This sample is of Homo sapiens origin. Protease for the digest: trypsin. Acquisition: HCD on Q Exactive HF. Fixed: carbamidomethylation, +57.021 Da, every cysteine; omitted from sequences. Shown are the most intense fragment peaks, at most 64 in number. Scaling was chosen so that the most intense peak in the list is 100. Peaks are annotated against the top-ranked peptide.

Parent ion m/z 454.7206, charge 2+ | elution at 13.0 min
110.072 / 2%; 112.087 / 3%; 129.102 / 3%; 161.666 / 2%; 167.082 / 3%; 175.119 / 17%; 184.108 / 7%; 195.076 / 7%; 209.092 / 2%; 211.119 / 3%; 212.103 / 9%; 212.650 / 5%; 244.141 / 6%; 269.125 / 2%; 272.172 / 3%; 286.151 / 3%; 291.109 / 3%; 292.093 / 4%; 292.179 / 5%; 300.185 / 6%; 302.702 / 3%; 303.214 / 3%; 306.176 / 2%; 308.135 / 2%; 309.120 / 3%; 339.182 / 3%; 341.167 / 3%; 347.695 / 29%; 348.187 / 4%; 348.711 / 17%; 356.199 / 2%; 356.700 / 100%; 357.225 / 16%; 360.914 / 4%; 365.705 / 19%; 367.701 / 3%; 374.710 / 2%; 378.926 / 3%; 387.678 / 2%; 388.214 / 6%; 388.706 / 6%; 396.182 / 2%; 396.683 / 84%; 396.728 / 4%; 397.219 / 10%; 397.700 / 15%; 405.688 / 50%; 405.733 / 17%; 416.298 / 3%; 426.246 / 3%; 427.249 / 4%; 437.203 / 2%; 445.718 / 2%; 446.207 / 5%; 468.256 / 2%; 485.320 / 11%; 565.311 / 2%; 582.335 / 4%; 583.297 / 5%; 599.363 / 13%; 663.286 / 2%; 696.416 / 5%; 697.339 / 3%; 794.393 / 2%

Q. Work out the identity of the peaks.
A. Imm-R-17 = 112.087 | y1 = 175.119 | a2 = 184.108 | b2-17 = 195.076 | b2 = 212.103 | y5-98(2+) = 300.185 | y2 = 303.214 | b3-18 = 308.135 | b3-17 = 309.120 | y6-98(2+) = 348.711 | y6(2+) = 397.700 | precursor-98(2+) = 405.733 | y3 = 416.298 | precursor-18(2+) = 445.718 | precursor-17(2+) = 446.207 | y4-98 = 485.320 | y4 = 583.297 | y5-98 = 599.363 | y6-98 = 696.416 | y5 = 697.339 | y6 = 794.393

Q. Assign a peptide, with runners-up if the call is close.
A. NPNS[+79.9663]LKR (prob. 0.99)

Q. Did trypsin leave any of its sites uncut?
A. Yes; the enzyme missed 1, after K6.